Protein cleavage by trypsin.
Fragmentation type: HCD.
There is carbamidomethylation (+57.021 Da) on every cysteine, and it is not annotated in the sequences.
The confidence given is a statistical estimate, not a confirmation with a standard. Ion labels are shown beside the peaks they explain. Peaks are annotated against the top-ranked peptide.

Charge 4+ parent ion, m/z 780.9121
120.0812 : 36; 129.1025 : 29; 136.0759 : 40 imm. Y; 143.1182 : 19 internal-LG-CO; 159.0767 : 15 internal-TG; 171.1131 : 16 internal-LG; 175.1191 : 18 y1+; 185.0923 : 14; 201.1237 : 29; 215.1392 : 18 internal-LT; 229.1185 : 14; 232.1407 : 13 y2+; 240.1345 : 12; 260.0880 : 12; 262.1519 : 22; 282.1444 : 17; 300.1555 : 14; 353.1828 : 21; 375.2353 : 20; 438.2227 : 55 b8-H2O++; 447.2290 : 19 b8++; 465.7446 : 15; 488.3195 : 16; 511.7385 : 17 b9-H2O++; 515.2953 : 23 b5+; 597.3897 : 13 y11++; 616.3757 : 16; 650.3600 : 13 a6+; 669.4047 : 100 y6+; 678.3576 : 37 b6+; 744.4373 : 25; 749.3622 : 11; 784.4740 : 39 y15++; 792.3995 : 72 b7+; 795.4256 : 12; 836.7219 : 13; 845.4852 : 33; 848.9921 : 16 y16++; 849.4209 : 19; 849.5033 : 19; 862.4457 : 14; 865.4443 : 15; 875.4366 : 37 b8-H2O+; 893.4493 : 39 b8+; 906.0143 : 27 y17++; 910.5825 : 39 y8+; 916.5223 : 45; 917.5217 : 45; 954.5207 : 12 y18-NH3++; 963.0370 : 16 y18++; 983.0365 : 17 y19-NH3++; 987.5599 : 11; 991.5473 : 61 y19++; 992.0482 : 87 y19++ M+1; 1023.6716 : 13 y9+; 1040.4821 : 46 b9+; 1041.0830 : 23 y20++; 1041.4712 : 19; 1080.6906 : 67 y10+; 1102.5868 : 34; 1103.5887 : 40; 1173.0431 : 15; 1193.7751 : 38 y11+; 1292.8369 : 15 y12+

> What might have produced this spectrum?
RLTGSYNTM(ox)VGNNEGSMVLGLKLPNLLGR
Reliability: confident, 99%
Probably mixed in: EVAAFAQFGSDLDAATQQLLSR (3+), giving 229.1185 -> b2+, 262.1519 -> y2+, 300.1555 -> b3+, 375.2353 -> y3+, 488.3195 -> y4+, 616.3757 -> y5+, 744.4373 -> y6+, 845.4852 -> y7+, 916.5223 -> y8+, 987.5599 -> y9+, 1102.5868 -> y10+